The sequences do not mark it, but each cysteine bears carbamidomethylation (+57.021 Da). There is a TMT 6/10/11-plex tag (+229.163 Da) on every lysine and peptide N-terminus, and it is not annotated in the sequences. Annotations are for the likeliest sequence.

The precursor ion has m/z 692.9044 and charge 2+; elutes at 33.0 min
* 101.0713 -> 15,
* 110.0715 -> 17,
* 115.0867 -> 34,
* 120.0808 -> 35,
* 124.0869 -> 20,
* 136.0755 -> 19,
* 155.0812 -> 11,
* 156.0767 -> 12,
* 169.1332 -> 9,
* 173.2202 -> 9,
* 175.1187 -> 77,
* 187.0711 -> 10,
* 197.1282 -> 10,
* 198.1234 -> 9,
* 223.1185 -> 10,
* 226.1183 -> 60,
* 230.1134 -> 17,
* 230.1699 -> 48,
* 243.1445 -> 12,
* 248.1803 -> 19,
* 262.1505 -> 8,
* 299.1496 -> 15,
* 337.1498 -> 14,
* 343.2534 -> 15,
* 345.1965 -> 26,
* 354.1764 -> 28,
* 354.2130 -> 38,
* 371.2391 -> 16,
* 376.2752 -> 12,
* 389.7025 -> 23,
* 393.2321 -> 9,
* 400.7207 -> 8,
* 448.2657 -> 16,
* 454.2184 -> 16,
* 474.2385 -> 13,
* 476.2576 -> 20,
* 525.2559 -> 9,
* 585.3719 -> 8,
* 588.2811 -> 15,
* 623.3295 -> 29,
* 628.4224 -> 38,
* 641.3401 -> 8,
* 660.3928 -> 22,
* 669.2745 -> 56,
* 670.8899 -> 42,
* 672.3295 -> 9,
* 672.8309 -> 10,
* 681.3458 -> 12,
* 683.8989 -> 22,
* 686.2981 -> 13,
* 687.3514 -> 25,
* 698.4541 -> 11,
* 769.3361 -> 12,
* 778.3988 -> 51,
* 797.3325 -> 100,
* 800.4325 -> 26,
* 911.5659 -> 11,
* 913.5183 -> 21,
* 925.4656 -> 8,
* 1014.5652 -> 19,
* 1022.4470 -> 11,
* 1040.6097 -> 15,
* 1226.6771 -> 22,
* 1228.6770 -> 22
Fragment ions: y1 175.1187 | y3 371.2391 | y5 585.3719 | y6 698.4541 | y8 911.5659 | y9 1040.6097 | b1 345.1965 | b2 474.2385 | b3 588.2811 | b4 687.3514 | b5 800.4325 | b6 913.5183 | b7 1014.5652 | y3-NH3 354.2130 | p-H2O 2+ 683.8989 | whole tag 230.1699
Best candidate: DENVILTPVR (confident)
PTMs: only the fixed ones; Monoisotopic mass: 1383.7925 Da; Mass error: +1.3 ppm; Intensity explained: 28%; Protein: Large ribosomal subunit assembly factor BipA (typA, A0A6P1ZH34); Residues: 551-560; Organism: Oceanidesulfovibrio marinus; Residues the ladder does not order: P8-V9

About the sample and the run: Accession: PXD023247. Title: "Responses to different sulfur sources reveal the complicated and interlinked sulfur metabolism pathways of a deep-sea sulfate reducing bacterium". Origin (species): Oceanidesulfovibrio marinus. Protease: trypsin. How were the spectra acquired? On Q Exactive Plus, using HCD.